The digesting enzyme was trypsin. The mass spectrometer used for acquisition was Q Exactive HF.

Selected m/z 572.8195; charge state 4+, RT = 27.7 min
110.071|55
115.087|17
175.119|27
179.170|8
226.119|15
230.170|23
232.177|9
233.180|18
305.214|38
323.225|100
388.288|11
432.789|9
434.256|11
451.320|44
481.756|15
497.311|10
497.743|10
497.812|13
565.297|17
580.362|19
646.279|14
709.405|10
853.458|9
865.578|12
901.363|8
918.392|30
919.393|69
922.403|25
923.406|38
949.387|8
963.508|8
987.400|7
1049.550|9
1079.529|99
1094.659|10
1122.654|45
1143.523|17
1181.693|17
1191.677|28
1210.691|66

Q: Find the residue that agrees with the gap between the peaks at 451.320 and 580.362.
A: Here the gap is 129.042, a match for glutamate (E) with its residue mass of 129.043.

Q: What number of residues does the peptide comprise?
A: It contains 12 residues.

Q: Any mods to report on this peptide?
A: Yes, the peptide is modified: a TMTpro tag on the N-terminus, a TMTpro tag on K2 and a TMTpro tag on K12.

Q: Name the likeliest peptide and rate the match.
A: (tmtpro)-QK(tmtpro)EESPQGSEEK(tmtpro)
Match confidence: 99%

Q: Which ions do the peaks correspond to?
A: [(451.32, "y1"), (580.36, "y2"), (709.41, "y3"), (853.46, "y5"), (865.58, "b2"), (497.81, "b3++"), (1210.69, "b5"), (963.51, "y6-H2O"), (305.21, "cleaved tag")]

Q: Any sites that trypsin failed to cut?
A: The count is 1, after K2.